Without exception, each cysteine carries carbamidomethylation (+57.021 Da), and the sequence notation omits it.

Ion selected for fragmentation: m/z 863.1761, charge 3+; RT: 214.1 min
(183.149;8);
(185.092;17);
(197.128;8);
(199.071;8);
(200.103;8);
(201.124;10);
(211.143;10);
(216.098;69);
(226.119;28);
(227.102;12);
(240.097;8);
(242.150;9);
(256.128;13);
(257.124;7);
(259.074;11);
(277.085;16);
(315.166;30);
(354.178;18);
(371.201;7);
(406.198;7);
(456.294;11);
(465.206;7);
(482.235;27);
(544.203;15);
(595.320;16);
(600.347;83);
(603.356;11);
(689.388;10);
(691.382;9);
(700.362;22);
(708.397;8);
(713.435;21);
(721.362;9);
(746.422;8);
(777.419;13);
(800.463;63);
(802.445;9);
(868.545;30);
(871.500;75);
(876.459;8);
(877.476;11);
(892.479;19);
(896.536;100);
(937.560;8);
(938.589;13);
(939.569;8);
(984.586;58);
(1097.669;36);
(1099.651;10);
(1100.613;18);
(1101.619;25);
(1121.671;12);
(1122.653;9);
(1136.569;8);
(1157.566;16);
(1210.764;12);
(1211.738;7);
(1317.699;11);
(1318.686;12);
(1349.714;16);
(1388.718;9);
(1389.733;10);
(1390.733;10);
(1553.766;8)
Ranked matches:
1. VVTRFPPVPQQQLLLASLPAGSLR - very likely, 90%
PTMs: none
Elemental formula: C119H199N33O31
Theoretical neutral mass: 2586.5010 Da
Mass error: +2.1 ppm
Intensity explained: 54%
Cleavages seen: 9 of 23
Protein's organism: Homo sapiens
Neutral mass: 2586.506 Da
Explained peaks: 216.10 internal AGS, 226.12 internal PAG, 354.18 internal PQQ, 456.29 b4, 482.24 internal PQQQ, 595.32 internal PQQQL, 600.35 y6, 689.39 b12²⁺, 713.44 y7, 800.46 y8, 868.55 a8, 871.50 y9, 896.54 b8, 984.59 y10, 1097.67 y11, 1210.76 y12

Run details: The sample was sourced from Homo sapiens. Sample details: material: cell line; strain: JHOS4. Protease for the digest: trypsin. Fragmentation was done with HCD.